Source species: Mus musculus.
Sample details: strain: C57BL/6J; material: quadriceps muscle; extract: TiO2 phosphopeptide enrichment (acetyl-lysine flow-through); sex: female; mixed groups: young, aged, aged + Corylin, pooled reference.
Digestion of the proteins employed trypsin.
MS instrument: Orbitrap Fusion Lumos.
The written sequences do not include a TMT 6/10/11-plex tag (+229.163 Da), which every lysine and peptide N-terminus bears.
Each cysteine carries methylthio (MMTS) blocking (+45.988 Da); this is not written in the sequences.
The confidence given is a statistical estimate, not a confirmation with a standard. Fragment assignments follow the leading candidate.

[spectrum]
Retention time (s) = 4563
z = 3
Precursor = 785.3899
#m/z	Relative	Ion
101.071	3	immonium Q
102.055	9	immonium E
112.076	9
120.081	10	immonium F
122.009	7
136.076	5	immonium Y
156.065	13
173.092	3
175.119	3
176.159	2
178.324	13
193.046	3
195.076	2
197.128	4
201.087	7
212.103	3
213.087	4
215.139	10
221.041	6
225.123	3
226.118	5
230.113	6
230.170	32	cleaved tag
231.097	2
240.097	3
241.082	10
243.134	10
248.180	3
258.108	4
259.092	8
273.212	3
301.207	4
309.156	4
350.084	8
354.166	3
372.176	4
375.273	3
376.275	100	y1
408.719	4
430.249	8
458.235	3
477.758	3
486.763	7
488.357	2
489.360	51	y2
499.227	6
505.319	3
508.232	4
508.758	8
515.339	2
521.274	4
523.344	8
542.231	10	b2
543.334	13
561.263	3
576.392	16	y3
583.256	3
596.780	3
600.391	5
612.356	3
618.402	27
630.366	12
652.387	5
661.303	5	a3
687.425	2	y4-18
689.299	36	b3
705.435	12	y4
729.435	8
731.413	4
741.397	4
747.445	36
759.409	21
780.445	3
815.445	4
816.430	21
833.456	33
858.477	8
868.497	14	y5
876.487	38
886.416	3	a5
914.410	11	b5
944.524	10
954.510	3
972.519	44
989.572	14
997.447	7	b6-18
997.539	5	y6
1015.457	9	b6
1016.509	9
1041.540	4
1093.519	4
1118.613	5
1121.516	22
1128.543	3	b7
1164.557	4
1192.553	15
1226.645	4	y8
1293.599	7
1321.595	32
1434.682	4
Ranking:
1. CYFPQTITQEYESIK | near certain
Formula: C101[13C]8H166N20[15N]2O31S2; Precursor mass error: -11.1 ppm; Matched intensity: 34%; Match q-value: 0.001; Source protein: Nebulin (Neb, A0A571BF58); Residues: 711-725